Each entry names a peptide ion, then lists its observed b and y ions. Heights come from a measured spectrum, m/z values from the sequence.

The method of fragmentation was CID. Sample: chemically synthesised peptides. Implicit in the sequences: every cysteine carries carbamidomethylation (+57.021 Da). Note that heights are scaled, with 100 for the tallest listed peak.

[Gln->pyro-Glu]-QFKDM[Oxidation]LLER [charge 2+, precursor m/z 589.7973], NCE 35
175.119 12 y1
251.618 1 b4++
259.108 2 b2
304.162 35 y2
339.186 1 y5++
381.678 2 b6++
387.203 9 b3
396.700 1 y6++
417.246 55 y3
438.220 2 b7++
460.747 44 y7++
502.230 72 b4
530.330 50 y4
534.281 3 y8++
649.265 10 b5
677.365 60 y5
762.349 17 b6
792.392 100 y6
875.433 12 b7
920.487 4 y7
1004.476 16 b8

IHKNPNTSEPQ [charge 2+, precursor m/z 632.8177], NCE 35
244.129 50 y2
251.150 25 b2
379.245 3 b3
446.735 2 b8++
460.204 2 y4
493.288 25 b4
511.257 6 b9++
559.783 22 b10++
561.251 8 y5
576.276 47 y10++
704.384 2 b6
772.347 21 y7
805.432 10 b7
886.390 16 y8
892.464 12 b8
1014.485 46 y9
1021.506 100 b9

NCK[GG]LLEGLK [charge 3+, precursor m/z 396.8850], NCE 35
147.113 8 y1
223.634 9 y4++
259.113 10 b3++
260.197 3 y2
275.081 18 b2
280.176 18 y5++
315.655 48 b4++
317.218 37 y3
336.718 7 y6++
372.197 71 b5++
436.718 13 b6++
446.261 100 y4
457.787 40 y7++
465.229 3 b7++
517.219 14 b3
521.771 3 b8++
537.802 37 y8++
559.345 68 y5
630.303 14 b4
672.429 13 y6
743.387 4 b5

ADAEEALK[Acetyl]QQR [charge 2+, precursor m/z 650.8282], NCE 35
258.108 3 b3
303.178 25 y2
387.151 9 b4
431.236 100 y3
499.743 1 b9++
516.194 16 b5
522.278 7 y8++
557.796 14 y9++
587.231 24 b6
601.342 85 y4
615.310 2 y10++
700.315 55 b7
714.426 48 y5
785.463 37 y6
870.420 78 b8
914.505 26 y7
998.479 32 b9
1043.548 2 y8
1126.537 35 b10